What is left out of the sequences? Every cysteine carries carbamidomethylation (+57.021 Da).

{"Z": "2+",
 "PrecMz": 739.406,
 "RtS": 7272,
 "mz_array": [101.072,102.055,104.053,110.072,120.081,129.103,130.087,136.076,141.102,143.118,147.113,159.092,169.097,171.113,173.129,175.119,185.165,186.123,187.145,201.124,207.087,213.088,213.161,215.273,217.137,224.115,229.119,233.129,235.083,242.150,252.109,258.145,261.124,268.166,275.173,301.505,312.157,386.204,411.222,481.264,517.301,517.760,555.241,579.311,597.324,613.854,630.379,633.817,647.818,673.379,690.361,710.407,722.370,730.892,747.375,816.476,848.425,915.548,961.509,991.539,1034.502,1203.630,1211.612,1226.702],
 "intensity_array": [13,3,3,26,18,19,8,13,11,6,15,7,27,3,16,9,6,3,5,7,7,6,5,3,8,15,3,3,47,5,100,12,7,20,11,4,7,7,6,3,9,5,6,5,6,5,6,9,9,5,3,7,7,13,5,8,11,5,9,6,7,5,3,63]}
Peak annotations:
252.109 → b2
1226.702 → y11
235.083 → b2-NH3
110.072 → imm. H
129.103 → y1-H2O
147.113 → y1
224.115 → a2
101.072 → imm. Q
730.892 → precursor-NH3 2+
258.145 → y2-NH3
848.425 → b8
275.173 → y2
517.301 → y4
961.509 → b9
816.476 → y7
130.087 → y1-NH3
312.157 → internal-PDV
386.204 → y3-H2O
185.165 → internal-VI-CO
630.379 → y5
213.088 → internal-PD
411.222 → internal-PDVV
597.324 → internal-PDVVSV
915.548 → y8
1203.630 → b11
673.379 → y12-H2O 2+
613.854 → y11 2+
213.161 → internal-VI
481.264 → b9 2+
102.055 → imm. E
Best hit: NHPDVVSVILEQK
How sure: very high
Other contenders: none in contention
Chemical formula: C65H108N18O21 | Monoisotopic mass: 1476.7936 Da | Matched intensity: 64% | Bonds covered: 7 of 12 | Observed mass: 1476.797 Da | Termini: one end was not made by the enzyme

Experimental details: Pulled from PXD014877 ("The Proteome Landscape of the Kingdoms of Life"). The sample: organism: Gallus gallus; fraction: high-pH fraction 7. The protease used was trypsin. Peptides were fragmented with HCD and the spectra were recorded on Q Exactive.